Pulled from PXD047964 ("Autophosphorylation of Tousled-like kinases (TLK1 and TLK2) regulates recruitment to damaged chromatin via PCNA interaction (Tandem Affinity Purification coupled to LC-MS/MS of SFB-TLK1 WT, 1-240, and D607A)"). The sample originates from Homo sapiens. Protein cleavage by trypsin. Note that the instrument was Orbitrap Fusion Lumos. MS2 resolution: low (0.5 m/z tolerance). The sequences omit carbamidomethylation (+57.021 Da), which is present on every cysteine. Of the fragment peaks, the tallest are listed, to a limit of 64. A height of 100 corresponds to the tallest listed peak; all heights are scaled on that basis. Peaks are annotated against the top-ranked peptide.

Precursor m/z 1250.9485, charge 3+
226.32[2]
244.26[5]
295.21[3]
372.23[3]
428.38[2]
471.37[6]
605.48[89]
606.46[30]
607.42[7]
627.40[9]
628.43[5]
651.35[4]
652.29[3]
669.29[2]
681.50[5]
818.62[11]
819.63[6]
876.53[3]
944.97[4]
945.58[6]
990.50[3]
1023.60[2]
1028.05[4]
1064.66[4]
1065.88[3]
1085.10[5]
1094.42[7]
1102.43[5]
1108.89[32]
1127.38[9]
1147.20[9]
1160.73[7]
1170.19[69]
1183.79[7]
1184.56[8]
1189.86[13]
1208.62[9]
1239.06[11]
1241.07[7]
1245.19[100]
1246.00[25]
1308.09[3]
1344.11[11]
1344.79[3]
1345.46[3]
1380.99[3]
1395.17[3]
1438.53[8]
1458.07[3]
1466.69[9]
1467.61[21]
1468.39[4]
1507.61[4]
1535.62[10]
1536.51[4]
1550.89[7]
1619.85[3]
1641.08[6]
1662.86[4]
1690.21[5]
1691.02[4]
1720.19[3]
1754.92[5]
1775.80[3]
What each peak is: 244.26 is y2, 295.21 is b3-H2O, 372.23 is y3, 471.37 is y4, 681.50 is y6, 818.62 is y7, 819.63 is y7 isotope, 876.53 is b8, 944.97 is b18++, 990.50 is y9, 1208.62 is y11, 1344.11 is y26++, 1380.99 is b27++, 1466.69 is b29++, 1535.62 is b30++
ID: SPQN[Deamidated]SHSHSTPSSSVRPNSPSPTALAFGDHPIVQPK as its M+1 isotope [75%] / SPQNSHSHSTPSSSVRPN[Deamidated]SPSPTALAFGDHPIVQPK as its M+1 isotope [10%] / none of these [15%]
Protein match: Serine/threonine-protein kinase tousled-like 1 (TLK1, Q9UKI8)
Species: Homo sapiens
Measured neutral mass: 3749.824 Da (M+1 peak)